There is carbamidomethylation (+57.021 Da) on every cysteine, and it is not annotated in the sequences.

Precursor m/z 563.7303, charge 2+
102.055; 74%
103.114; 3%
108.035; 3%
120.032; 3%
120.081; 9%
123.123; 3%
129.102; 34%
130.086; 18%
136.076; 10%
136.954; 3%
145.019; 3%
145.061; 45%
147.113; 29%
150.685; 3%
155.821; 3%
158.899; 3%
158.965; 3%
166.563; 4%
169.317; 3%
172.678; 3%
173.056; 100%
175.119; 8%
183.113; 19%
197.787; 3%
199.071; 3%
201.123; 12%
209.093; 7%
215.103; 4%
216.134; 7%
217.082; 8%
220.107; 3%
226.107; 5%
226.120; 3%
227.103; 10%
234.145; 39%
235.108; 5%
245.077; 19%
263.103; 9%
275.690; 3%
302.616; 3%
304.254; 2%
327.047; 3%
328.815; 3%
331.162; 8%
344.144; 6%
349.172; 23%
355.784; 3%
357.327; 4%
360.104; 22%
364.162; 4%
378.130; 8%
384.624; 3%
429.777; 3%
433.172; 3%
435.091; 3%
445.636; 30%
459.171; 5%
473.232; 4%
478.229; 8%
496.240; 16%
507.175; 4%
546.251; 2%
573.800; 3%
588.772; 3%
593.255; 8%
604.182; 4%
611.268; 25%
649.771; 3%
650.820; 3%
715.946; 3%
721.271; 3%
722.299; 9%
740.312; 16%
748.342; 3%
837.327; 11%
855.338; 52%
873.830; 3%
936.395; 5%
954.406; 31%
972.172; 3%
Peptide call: (carb)-EVDEDFDSK
Reliability: 0.99
Modifications: carbamylation on the N-terminus
Chemical formula: C46H67N11O22
Monoisotopic mass: 1125.4462 Da
Error: -0.1 ppm
Matched intensity: 75%
Cleavages seen: 8 of 8
Taxon: Homo sapiens
Precursor neutral mass: 1125.446 Da
Fragment assignments:
immonium E	102.06
immonium F	120.08
y1-H2O	129.10
y1-NH3	130.09
a1	145.06
y1	147.11
b1	173.06
internal VD	215.10
y2-H2O	216.13
internal DE-CO	217.08
y2	234.15
internal DF-CO	235.11
internal DE	245.08
internal DF	263.10
y3-H2O	331.16
internal VDE	344.14
y3	349.17
internal DED	360.10
internal DFD	378.13
internal VDED	459.17
y4-H2O	478.23
y4	496.24
internal DEDF	507.18
y5-H2O	593.26
y5	611.27
y6-H2O	722.30
y6	740.31
y7-H2O	837.33
y7	855.34
y8-H2O	936.40
y8	954.41

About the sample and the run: The sample was obtained from Homo sapiens. Sample conditions: clinical group: histologically normal; time: adult; material: adrenal gland; extract: basic reversed-phase peptide fractionation; method: basic reversed-phase fractionation, LTQ Orbitrap Velos; fraction: 02. Protease: trypsin. Fragment ions were generated by HCD.